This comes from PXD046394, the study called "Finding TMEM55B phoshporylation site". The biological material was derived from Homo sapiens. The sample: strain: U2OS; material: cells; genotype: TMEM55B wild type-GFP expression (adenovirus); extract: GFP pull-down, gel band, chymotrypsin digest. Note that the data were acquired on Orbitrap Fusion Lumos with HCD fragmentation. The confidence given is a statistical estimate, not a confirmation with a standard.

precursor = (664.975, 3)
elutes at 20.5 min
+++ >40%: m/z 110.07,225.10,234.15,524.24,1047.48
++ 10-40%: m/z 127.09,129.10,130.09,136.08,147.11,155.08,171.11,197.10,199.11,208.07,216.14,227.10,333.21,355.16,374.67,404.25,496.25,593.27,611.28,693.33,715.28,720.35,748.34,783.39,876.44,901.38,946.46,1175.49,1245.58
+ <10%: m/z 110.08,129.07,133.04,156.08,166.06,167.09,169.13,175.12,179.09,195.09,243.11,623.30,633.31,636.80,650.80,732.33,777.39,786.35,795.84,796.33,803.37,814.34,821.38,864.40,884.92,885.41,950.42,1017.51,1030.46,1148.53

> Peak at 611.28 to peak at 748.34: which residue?
The gap is 137.06, which matches histidine (H), residue mass 137.06.

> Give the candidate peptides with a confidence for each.
SHN(deam)ASLHPTPEQC(cam)EAVSK
Certainty: 0.95

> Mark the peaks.
110.07 imm. H | 129.10 y_1-H2O | 130.09 y_1-NH3 | 133.04 imm. C(cam) | 147.11 y_1 | 171.11 int AV | 197.10 a_2 | 199.11 int PT | 216.14 y_2-H2O | 225.10 b_2 | 227.10 int PE | 234.15 y_2 | 333.21 y_3 | 355.16 int PEQ | 374.67 b_7²⁺ | 404.25 y_4 | 524.24 y_9²⁺ | 593.27 b_6-H2O | 611.28 b_6 | 623.30 y_11²⁺ | 650.80 b_12²⁺ | 693.33 y_6 | 748.34 b_7 | 803.37 y_7-H2O | 821.38 y_7 | 884.92 y_16²⁺ | 950.42 y_8 | 1030.46 y_9-NH3 | 1047.48 y_9 | 1148.53 y_10 | 1245.58 y_11

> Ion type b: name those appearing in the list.
b2, b6, b7 and b12.